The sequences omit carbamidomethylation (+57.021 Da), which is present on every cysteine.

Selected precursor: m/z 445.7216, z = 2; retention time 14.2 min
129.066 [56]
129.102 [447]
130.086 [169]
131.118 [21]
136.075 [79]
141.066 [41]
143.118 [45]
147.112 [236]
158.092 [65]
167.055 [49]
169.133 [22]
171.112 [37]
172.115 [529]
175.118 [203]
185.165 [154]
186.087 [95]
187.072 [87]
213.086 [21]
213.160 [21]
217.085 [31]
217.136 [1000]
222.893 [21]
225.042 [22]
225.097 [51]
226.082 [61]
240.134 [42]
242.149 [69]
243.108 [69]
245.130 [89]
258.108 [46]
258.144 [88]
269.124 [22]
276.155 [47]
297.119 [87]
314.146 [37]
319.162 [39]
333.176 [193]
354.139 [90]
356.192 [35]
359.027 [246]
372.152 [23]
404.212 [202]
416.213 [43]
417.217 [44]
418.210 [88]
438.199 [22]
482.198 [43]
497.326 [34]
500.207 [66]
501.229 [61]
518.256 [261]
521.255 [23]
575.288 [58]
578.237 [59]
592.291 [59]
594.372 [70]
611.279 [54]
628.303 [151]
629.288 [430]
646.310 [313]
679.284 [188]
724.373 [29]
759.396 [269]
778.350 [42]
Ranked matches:
1. MLQNAGEK: near certain
Theoretical neutral mass: 889.4328 Da
Share of listed intensity explained: 61%
Source protein: Centromere protein P (Cenpp, Q9CZ92)
Neutral mass: 889.429 Da
Order not shown by the fragments: none
Assignments: y1 147.112; y2 276.155; y3 333.176; y4 404.212; y5 518.256; y6 646.310; y7 759.396; b2 245.130; y1-H2O 129.102; y1-NH3 130.086; y2-H2O 258.144; y5-NH3 501.229; y6-H2O 628.303; y6-NH3 629.288; a2 217.136; int(AG) 129.066; int(NA-CO) 158.092; int(NA) 186.087; int(GE) 187.072; int(LQ) 242.149; int(QN) 243.108; int(AGE) 258.108; int(QNA) 314.146; int(LQN) 356.192; int(NAGE) 372.152

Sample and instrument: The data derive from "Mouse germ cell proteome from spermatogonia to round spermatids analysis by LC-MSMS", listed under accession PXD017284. Taxon: Mus musculus. Recorded for this sample: material: male germ cells; time: round spermatids; fraction: fraction 1. The protease used was trypsin. Tandem mass spectra were obtained on Q Exactive HF by means of HCD fragmentation.